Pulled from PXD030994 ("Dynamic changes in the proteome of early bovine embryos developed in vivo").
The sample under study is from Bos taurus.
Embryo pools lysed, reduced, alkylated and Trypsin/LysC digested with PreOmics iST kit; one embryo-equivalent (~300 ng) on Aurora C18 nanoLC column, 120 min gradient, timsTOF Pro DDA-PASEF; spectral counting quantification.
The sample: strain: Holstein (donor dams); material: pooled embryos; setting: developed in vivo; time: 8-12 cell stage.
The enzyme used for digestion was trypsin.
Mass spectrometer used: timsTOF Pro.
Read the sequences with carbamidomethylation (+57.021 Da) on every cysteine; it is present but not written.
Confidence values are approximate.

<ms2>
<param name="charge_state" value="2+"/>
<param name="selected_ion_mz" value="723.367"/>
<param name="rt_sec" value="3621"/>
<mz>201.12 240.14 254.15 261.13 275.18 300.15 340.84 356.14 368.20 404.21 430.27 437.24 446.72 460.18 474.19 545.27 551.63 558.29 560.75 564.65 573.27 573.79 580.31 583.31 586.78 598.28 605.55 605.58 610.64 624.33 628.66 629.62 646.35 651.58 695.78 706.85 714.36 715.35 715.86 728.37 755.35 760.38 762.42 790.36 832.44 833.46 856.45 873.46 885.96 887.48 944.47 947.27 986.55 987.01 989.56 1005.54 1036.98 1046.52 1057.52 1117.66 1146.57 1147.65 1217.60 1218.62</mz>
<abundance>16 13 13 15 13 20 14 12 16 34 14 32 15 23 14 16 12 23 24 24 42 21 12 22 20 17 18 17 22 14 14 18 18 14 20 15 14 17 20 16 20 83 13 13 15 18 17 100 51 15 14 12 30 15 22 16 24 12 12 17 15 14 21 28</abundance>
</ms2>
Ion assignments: 275.18 [y2] | 404.21 [y3] | 760.38 [y6] | 873.46 [y7] | 437.24 [y7^2] | 986.55 [y8] | 1146.57 [y9] | 573.79 [y9^2] | 1217.60 [y10] | 300.15 [b3] | 460.18 [b4] | 573.27 [b5] | 856.45 [y7-17] | 201.12 [a2] | 545.27 [a5] | 714.36 [p-18^2] | 1218.62 [y10 M+1]
Proposed peptides:
1. VEACLLDQLEQK	99%
PTMs: only the fixed ones; Taxon: Bos taurus; Observed mass: 1444.719 Da; Order not shown by the fragments: V1-E2, D7-L9, Q11-K12